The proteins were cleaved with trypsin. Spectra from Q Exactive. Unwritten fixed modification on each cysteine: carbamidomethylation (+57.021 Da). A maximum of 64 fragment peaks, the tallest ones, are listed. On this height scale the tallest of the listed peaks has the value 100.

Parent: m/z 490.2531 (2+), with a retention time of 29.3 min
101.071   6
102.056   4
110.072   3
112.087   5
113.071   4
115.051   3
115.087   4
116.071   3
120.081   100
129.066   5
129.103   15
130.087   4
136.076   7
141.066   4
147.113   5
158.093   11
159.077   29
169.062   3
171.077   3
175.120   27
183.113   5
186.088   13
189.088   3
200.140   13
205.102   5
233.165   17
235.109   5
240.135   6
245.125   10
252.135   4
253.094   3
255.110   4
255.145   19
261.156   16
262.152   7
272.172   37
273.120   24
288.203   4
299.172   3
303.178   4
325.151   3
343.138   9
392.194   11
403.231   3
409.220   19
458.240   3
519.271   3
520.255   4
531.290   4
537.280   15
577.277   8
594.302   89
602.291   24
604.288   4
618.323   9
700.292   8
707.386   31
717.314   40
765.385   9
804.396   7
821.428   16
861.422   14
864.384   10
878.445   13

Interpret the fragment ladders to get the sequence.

The precursor appears at m/z 490.2531 with charge 2+; its neutral mass is 978.492 Da.

y ladder, starting at 19.018 for water plus a proton, read from the C-terminus:
y1 175.120: +156.102 = R
y2 262.152: +87.032 = S
y3 409.220: +147.068 = F
y4 537.280: +128.060 = Q
y5 594.302: +57.022 = G
y6 707.386: +113.084 = L/I
y7 821.428: +114.042 = N
y8 878.445: +57.017 = G
From the last y ion to the whole peptide (MH+): 101.05 = T

The b ladder begins at 1.007 (a proton) and is read from the N-terminus:
b2 159.077: +158.070 = a mass that would fit A + S, or G + T
b3 273.120: +114.043 = N

Record: peptide TGNLGQFSR, matched; mass 978.488 Da, calculated. The masses do not tell L from I, so that choice is not read from the ladders.

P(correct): 99%
Annotation: 175.12 [y1 +R], 262.15 [y2 +S], 409.22 [y3 +F], 537.28 [y4 +Q], 594.30 [y5 +G], 707.39 [y6 +L], 821.43 [y7 +N], 878.45 [y8 +G], 159.08 [b2 +TG], 273.12 [b3 +N], 158.09 [y1-NH3], 392.19 [y3-NH3], 519.27 [y4-H2O], 520.26 [y4-NH3], 577.28 [y5-NH3], 804.40 [y7-NH3], 861.42 [y8-NH3], 141.07 [b2-H2O], 255.11 [b3-H2O], 245.13 [a3], 186.09 [GQ internal], 235.11 [FS internal], 299.17 [LGQ internal], 101.07 [Imm-Q], 112.09 [Imm-R-NH3], 120.08 [Imm-F]